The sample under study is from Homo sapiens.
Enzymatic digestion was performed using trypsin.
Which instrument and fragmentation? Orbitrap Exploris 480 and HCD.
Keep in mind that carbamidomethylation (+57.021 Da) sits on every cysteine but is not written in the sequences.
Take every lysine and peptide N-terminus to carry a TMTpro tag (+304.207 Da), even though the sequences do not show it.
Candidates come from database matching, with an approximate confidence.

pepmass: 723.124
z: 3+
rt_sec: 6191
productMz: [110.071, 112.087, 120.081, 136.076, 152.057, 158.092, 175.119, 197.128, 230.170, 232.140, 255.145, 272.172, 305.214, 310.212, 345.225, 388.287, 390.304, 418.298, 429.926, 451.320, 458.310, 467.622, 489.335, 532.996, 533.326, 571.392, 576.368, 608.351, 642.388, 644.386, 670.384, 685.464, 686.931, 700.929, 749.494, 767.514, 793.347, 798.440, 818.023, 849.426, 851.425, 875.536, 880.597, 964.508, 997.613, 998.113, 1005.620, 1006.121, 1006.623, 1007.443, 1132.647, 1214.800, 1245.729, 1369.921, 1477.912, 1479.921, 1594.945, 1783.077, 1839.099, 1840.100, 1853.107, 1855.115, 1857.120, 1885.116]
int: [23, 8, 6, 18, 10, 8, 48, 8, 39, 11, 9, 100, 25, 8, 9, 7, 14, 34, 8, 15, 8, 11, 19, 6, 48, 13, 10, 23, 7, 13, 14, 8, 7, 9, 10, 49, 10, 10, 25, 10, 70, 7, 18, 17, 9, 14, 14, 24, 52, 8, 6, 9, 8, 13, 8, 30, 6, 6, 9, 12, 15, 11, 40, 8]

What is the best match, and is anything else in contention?
1) IDHQGKLPVLLLGR	very high

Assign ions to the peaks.
y7 (767.51), b2 (533.33), y1 (175.12), b1 (418.30), intact tag (305.21), y12++ (818.02), Imm-H (110.07), y8 (880.60), a1 (390.30), b3 (670.38), y10 (1369.92), y5 (571.39), b6++ (644.39), y2 (232.14), y11++ (749.49), b4 (798.44), b7++ (700.93), y3 (345.23), int LPV (310.21), y10++ (685.46), y1-NH3 (158.09), y4 (458.31), Imm-R-NH3 (112.09), y13++ (875.54), a3 (642.39)
Likely interfering peptide: LASCDIVVDVGGEYDPR [z=3] - y2 (272.17), b2 (489.34), b3 (576.37), y7 (793.35), b5 (851.43), b6 (964.51), y9 (1007.44)